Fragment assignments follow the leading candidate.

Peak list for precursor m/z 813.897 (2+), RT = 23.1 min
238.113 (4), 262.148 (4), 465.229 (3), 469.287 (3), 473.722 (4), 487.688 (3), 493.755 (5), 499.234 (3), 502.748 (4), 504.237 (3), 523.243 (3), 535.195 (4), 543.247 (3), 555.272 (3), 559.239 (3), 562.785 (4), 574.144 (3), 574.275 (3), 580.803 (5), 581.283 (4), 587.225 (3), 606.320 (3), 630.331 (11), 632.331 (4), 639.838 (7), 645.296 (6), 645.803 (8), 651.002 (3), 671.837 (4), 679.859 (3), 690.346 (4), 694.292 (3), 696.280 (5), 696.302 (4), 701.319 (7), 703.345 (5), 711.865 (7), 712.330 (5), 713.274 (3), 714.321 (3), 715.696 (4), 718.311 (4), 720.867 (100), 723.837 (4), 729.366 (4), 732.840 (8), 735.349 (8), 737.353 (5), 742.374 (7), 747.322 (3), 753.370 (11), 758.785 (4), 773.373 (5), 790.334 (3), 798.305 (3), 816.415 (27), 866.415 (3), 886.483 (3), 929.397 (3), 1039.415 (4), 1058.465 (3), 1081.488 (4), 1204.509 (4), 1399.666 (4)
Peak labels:
ion	m/z
y(5)	714.321
y(7) +TN	929.397
y(12)	1399.666
y(5)-H2O	696.302
Top hit: VQQITGATNTM[+15.9949]QYR
Probability: 0.60
Measured neutral mass: 1625.779 Da

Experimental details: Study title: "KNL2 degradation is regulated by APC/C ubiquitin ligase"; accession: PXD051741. Material from Arabidopsis thaliana was analysed. Recorded for this sample: extract: IgG bead affinity purification, in-gel tryptic digest. The peptides come from proteins digested with trypsin. MS/MS acquired on maXis.